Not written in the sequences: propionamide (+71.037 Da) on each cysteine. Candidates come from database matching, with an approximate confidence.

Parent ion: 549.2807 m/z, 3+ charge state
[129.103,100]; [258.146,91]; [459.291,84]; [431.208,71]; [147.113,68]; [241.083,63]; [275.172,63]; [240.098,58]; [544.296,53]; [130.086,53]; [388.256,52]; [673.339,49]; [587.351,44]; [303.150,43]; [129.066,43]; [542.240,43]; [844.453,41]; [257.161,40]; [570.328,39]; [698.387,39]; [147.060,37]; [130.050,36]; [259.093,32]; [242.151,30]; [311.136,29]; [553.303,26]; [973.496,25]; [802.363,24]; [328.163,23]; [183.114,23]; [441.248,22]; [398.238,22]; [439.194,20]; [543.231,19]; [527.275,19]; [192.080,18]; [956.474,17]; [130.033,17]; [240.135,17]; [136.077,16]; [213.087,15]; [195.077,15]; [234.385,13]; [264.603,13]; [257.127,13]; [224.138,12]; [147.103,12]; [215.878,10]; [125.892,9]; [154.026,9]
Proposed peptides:
  CKQLEEEQQALQK: 0.99
Elemental formula: C68H116N20O25S; Calculated monoisotopic mass: 1644.8141 Da; Mass error: +3.7 ppm; Organism: Homo sapiens; Residues whose order the peaks leave open: C1-K2, E7-Q8
Peak labels:
y1-H2O	129.10
y1-NH3	130.09
a1	147.06
y1	147.11
int(EE-H2O)	241.08
int(QL)	242.15
int(QQ)	257.13
y2-H2O	257.16
y2-NH3	258.15
int(EE)	259.09
y2	275.17
b2	303.15
b5-H2O^2+	328.16
y3	388.26
b3	431.21
int(QQAL)	441.25
y4	459.29
b4	544.30
y5-NH3	570.33
y5	587.35
b5	673.34
y6-NH3	698.39
y7	844.45
y8-NH3	956.47
y8	973.50

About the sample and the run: Sampled organism(s): Homo sapiens. Sample conditions: material: primary hepatic stellate cells; treatment: vehicle (PBS); time: 2 h; extract: anti-His tag co-immunoprecipitation. The peptides result from digestion with trypsin. These are HCD spectra acquired on Orbitrap Fusion.